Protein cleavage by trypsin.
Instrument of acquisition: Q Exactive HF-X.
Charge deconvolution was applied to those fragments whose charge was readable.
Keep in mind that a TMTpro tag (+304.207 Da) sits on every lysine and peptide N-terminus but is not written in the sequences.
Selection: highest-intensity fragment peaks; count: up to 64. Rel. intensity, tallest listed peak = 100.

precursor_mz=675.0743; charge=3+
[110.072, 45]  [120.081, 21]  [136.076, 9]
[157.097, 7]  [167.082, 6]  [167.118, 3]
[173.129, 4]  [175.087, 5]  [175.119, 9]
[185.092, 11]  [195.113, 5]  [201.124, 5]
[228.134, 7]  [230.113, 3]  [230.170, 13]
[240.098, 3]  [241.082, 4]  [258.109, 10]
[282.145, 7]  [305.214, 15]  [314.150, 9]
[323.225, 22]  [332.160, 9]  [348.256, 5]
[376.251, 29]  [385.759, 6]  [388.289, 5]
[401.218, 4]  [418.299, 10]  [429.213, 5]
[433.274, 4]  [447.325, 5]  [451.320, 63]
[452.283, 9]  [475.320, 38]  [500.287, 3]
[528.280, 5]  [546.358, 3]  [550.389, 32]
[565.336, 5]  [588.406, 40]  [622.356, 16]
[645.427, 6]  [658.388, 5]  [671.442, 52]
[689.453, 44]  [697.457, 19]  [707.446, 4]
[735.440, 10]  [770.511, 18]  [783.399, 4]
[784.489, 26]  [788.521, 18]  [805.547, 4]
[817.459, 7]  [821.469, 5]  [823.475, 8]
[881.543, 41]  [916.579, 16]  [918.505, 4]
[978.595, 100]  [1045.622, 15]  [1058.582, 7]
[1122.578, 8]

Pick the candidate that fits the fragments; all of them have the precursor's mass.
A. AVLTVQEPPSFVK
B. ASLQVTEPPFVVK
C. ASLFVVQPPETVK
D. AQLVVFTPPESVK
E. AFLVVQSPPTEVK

Option A.

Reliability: confident, 99%
Labelled peaks:
  120.081 imm. F
  157.097 int(PS-CO)
  167.082 int(PS-H2O)
  167.118 int(PP-CO)
  173.129 int(TV-CO)
  185.092 int(PS)
  195.113 int(PP)
  201.124 int(TV)
  228.134 int(VQ)
  230.113 int(QE-CO)
  240.098 int(QE-H2O)
  258.109 int(QE)
  282.145 int(PPS)
  305.214 whole tag
  314.150 int(PSF-H2O)
  332.160 int(PSF)
  348.256 a1
  376.251 b1
  429.213 int(PPSF)
  447.325 a2
  451.320 y1
  475.320 b2
  528.280 int(PPSFV)
  550.389 y2
  588.406 b3
  671.442 b4-H2O
  689.453 b4
  697.457 y3
  770.511 b5-H2O
  784.489 y4
  788.521 b5
  881.543 y5
  916.579 b6
  978.595 y6
  1045.622 b7